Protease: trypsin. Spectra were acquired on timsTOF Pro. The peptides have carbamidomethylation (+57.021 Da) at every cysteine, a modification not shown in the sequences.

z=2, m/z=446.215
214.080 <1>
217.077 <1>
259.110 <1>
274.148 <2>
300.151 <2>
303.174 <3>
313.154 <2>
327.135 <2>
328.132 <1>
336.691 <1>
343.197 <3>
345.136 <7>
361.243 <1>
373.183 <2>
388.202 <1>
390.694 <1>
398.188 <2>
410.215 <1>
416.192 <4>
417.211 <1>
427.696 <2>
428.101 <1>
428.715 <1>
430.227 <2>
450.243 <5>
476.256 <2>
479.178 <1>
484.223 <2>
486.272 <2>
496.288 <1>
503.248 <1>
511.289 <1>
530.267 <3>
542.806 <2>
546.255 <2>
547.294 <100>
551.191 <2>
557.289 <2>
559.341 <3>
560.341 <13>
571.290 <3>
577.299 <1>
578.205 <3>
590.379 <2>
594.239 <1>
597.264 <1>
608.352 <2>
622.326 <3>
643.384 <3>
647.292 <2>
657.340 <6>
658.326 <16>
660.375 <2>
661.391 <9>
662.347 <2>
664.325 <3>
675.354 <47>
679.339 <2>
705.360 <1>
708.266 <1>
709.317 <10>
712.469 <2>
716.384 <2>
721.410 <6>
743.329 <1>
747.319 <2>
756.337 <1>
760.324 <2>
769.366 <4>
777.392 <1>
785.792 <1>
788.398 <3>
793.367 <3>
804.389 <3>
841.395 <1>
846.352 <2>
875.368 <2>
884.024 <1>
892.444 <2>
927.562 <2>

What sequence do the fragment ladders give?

The 2+ precursor at m/z 446.215 corresponds to a neutral mass of 890.415 Da.

y ladder, read from the C-terminal end, beginning with water plus a proton (19.018):
y2 303.174: +284.156 = a gap that fits Q + R (order open)
y3 450.243: +147.069 = F
y4 547.294: +97.051 = P
y5 675.354: +128.060 = Q
y6 804.389: +129.035 = E
Intact peptide (MH+) less the final y ion: 87.03 = S

The b ladder begins at 1.007 (a proton) and is read from the N-terminus:
b2 217.077: +216.070 = a gap that fits D + T, or E + S (order open)
b3 345.136: +128.059 = Q

These steps get as far as SEQPF{284.156}, leaving the gaps open.

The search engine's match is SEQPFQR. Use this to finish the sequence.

- QR: calculated 284.160, observed 284.156
Calculated mass 890.425 Da; observed 890.415 Da.

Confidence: confident, 99%
Matched peaks: 217.077 is b2, 274.148 is y4^2, 303.174 is y2, 345.136 is b3, 373.183 is QPF internal, 450.243 is y3, 530.267 is y4-NH3, 547.294 is y4, 658.326 is y5-NH3, 675.354 is y5, 804.389 is y6